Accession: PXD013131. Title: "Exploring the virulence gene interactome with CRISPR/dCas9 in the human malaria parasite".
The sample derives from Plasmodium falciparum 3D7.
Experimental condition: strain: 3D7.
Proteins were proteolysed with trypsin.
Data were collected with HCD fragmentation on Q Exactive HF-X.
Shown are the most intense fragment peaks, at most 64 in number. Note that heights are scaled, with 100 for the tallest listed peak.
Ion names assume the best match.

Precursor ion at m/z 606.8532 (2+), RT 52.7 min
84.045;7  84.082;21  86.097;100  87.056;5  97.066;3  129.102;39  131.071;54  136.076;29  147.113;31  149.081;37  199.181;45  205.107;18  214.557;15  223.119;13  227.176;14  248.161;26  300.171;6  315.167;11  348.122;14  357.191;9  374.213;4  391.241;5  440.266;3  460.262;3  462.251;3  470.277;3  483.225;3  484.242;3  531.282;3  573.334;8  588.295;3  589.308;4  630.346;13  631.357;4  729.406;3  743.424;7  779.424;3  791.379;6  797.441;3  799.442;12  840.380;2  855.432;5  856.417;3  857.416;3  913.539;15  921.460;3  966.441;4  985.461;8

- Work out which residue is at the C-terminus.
  K (lysine).

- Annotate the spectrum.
  147.113 -> y(1); 630.346 -> y(5); 743.424 -> y(6); 913.539 -> y(8); 300.171 -> b(2); 357.191 -> b(3); 470.277 -> b(4); 129.102 -> y(1)-H2O; 484.242 -> PEEK internal; 84.045 -> immonium E-H2O; 84.082 -> immonium K-NH3; 86.097 -> immonium L/I

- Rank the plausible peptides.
  LWGLLPEEKK
Confidence in the match: 0.95

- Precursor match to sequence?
  Calc. m/z 606.8530, error +0.4 ppm.

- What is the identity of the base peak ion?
  m/z 86.097 is immonium L/I: the immonium ion of leucine or isoleucine.

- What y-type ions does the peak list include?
  y1, y5, y6 and y8.